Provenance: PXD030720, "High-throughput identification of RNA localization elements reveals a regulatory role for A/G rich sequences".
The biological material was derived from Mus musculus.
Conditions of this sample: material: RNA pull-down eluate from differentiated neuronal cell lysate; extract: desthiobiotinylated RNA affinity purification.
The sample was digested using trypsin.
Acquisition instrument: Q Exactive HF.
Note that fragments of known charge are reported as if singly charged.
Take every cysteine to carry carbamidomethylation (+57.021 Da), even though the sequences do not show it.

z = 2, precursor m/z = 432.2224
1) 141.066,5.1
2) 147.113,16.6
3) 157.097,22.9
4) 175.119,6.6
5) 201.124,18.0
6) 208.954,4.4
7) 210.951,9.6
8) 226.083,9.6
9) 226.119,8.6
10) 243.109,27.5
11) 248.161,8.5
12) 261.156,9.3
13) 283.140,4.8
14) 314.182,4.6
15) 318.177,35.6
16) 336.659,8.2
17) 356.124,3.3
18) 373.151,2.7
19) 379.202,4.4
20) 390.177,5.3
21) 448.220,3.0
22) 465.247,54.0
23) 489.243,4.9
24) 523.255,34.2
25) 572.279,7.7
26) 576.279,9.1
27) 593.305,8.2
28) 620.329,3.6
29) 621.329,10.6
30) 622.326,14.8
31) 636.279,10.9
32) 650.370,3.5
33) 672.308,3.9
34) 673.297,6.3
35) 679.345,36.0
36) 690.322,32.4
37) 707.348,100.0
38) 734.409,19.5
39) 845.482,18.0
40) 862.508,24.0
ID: GVNQFGNK
Confidence: very high
PTMs: none
Monoisotopic mass: 862.4297 Da
Precursor mass error: +0.6 ppm
Backbone bonds with an ion: 6 of 7
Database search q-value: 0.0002
From protein: Cleavage and polyadenylation specificity factor subunit 5 (Nudt21, Q9CQF3)
Protein positions: 16-23
Species: Mus musculus
Measured neutral mass: 862.430 Da
Ion assignments: y6 (707.348), y4 (465.247), y3 (318.177), y6-NH3 (690.322), internal-NQ (243.109), b2 (157.097), y1 (147.113), y2 (261.156), y5-NH3 (576.279), y5 (593.305), internal-NQF (390.177), internal-VNQF (489.243), y4-NH3 (448.220)